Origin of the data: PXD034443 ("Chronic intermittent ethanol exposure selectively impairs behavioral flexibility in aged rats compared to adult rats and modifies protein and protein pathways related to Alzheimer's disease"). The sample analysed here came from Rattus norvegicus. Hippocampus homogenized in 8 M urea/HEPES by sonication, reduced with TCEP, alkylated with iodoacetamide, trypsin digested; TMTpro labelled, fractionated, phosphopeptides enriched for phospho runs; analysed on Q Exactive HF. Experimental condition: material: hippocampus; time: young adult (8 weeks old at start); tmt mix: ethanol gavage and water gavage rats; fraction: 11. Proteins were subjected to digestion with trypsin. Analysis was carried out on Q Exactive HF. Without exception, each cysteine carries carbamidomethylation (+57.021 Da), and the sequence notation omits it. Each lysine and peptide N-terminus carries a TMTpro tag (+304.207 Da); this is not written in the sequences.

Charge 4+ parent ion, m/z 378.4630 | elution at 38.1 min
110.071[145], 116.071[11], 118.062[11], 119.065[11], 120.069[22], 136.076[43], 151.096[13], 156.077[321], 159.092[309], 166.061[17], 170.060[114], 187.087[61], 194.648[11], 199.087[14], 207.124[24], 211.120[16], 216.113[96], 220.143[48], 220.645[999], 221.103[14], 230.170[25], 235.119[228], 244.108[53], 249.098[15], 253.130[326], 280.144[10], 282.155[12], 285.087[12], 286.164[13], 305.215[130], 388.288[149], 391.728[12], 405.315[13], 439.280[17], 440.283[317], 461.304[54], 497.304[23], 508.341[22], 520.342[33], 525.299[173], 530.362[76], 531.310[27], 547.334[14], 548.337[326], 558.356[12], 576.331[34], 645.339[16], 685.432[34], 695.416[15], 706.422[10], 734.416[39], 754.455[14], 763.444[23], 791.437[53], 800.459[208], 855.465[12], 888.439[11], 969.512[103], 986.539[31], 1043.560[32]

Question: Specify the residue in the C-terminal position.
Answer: Histidine, i.e. H.

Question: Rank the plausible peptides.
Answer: YGWDKPH - 99%

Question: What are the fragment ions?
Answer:
y1 +H 156.077
y2 +P 253.130
y3 +K 685.432
y4 +D 800.459
y5 +W 986.539
y6 +G 1043.560
b2 +YG 525.299
y2-H2O 235.119
y4-H2O++ 391.728
y5-NH3 969.512
a1 440.283
a2 497.304
internal GW-CO 216.113
internal GW 244.108
internal DK-CO 520.342
internal KP 530.362
internal DK 548.337
internal WDK 734.416
internal GWDK 791.437
imm H 110.071
imm Y 136.076
imm W 159.092
whole tag 305.215

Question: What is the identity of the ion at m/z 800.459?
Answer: Identity of m/z 800.459: y4 - the last 4 residues (DKPH), charge 1+.

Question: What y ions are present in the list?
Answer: y1, y2, y3, y4, y5 and y6.